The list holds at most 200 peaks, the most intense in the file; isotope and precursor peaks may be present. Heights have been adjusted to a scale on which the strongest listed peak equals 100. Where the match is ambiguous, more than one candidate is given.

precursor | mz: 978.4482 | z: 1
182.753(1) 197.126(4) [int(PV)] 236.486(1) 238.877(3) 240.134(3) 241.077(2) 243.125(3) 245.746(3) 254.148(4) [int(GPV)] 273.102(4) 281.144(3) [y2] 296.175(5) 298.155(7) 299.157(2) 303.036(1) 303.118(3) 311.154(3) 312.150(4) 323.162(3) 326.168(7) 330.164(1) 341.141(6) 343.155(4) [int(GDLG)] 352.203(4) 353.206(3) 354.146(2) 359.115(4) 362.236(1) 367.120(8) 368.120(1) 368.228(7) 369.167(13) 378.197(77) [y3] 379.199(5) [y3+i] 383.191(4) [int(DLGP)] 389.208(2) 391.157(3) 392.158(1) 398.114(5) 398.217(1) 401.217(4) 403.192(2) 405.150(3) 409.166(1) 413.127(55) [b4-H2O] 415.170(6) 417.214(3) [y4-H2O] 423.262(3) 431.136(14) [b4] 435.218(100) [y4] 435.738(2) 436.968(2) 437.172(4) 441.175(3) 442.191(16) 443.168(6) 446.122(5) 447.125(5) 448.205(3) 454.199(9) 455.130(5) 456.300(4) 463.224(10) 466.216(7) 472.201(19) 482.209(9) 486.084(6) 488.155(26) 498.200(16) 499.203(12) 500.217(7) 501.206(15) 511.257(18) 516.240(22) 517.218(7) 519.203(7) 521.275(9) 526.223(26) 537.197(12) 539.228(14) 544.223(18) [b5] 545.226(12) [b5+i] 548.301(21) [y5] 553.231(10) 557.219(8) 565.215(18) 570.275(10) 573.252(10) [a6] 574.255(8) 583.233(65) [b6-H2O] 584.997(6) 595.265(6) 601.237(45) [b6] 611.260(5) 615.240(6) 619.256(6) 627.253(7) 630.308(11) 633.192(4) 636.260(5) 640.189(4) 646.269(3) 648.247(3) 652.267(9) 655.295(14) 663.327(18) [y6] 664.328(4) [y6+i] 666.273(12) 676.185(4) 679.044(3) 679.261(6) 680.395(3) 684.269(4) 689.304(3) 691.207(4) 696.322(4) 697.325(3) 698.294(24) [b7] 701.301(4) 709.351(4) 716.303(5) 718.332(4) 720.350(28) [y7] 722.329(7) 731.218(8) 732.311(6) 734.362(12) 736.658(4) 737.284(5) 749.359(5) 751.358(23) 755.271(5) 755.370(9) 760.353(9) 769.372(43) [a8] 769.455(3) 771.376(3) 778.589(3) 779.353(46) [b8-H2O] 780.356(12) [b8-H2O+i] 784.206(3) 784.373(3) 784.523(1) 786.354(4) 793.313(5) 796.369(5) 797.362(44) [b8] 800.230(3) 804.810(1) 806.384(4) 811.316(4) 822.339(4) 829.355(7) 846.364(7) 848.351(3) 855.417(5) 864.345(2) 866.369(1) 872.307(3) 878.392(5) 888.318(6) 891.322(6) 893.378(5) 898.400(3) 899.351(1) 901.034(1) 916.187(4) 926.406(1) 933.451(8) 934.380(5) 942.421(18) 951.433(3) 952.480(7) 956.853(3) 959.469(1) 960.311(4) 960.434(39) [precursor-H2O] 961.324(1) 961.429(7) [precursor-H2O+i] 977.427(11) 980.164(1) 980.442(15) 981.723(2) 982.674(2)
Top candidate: EEGDLGPVY
ID confidence: highly likely
Modified residues: none; Chemical formula: C43H63N9O17; Intensity explained: 43%; Taxon: Homo sapiens; Measured neutral mass: 977.441 Da; Order taken from the database: none

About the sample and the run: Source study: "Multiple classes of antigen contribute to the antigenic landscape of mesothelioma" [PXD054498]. The sample derives from Homo sapiens. Experimental condition: material: pleural effusion cells; clinical group: epithelioid malignant pleural mesothelioma; extract: HLA class I peptides (W6/32 immunoprecipitation). The analysis was done without digesting the sample with a protease. Instrument: Bruker Daltonics timsTOF series.